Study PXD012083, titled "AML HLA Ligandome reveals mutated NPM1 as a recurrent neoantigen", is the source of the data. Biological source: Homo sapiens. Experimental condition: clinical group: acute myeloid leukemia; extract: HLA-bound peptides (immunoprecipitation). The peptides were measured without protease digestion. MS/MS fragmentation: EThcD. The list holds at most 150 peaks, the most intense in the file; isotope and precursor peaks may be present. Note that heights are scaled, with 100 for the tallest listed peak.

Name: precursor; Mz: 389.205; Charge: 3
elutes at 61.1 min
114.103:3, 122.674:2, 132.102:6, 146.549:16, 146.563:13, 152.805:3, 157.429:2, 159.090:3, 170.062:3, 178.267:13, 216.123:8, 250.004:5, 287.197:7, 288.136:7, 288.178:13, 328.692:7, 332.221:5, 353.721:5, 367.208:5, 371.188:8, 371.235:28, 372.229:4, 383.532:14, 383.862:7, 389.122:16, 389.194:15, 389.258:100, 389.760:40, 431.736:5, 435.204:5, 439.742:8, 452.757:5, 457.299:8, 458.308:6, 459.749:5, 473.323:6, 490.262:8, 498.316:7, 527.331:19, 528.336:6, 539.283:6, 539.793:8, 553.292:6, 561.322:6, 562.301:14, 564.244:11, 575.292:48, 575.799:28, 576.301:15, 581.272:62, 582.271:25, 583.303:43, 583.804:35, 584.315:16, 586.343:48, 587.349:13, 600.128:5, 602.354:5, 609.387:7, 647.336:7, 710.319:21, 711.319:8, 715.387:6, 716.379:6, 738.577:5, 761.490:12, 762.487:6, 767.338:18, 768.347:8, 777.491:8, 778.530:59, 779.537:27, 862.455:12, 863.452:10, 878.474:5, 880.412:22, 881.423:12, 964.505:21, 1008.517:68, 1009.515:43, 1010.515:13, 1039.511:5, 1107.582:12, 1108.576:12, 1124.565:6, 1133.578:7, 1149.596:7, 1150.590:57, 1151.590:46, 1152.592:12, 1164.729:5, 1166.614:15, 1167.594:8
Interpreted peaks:
1008.517 → c8
586.343 → z5
583.303 → precursor²⁺
1009.515 → c8+i
583.804 → precursor²⁺+i
880.412 → c7
964.505 → z8+H
710.319 → c5
767.338 → c6
383.532 → precursor-NH3³⁺
1010.515 → c8+2i
587.349 → z5+H
862.455 → z7
881.423 → c7+i
863.452 → z7+i
711.319 → c5+i
457.299 → z4
490.262 → y8²⁺
439.742 → y7²⁺
768.347 → c6+i
287.197 → z2
383.862 → precursor-NH3³⁺+i
288.136 → b2
715.387 → z6
473.323 → y4
458.308 → z4+H
878.474 → y7
435.204 → b3
431.736 → z7²⁺
602.354 → y5
159.090 → imm. W
Top candidate: WTFEEGIKR 99%
Modifications: none; Elemental formula: C54H80N14O15; Calculated mass: 1164.5928 Da; Backbone bonds with an ion: 8 of 8; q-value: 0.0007; Source protein: Pre-mRNA-processing factor 39 (PRPF39, Q86UA1); Species: Homo sapiens; Measured neutral mass: 1164.593 Da; Order not shown by the fragments: none